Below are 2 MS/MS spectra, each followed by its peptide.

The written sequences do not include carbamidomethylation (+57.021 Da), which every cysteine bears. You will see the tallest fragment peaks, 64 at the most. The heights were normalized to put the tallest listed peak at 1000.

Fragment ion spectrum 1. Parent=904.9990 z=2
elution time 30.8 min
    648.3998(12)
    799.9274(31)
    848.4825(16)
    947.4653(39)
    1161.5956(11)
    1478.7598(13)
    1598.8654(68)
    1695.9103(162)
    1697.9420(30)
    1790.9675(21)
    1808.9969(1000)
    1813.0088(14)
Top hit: LPPLNLTIEEASEAIAK (0.90)
What each peak is: precursor (1808.9969), y16 (1695.9103), y15 (1598.8654), y9 (947.4653), y15^2+ (799.9274), b14 (1478.7598), b6 (648.3998), y11 (1161.5956)

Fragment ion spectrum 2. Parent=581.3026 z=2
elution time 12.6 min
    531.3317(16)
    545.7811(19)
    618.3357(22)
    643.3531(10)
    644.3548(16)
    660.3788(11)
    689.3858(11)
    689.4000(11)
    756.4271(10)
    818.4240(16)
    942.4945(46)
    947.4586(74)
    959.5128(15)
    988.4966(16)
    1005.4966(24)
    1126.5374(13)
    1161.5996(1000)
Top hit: TIEEASEAIAK (0.90)
What each peak is: precursor (1161.5996), y9 (947.4586), y6 (618.3357), y8 (818.4240), y7 (689.3858)

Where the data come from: The sample is from Caulobacter vibrioides. Sample conditions: material: whole cells (total protein fraction). The peptides result from digestion with trypsin. Instrument for these spectra: timsTOF Pro.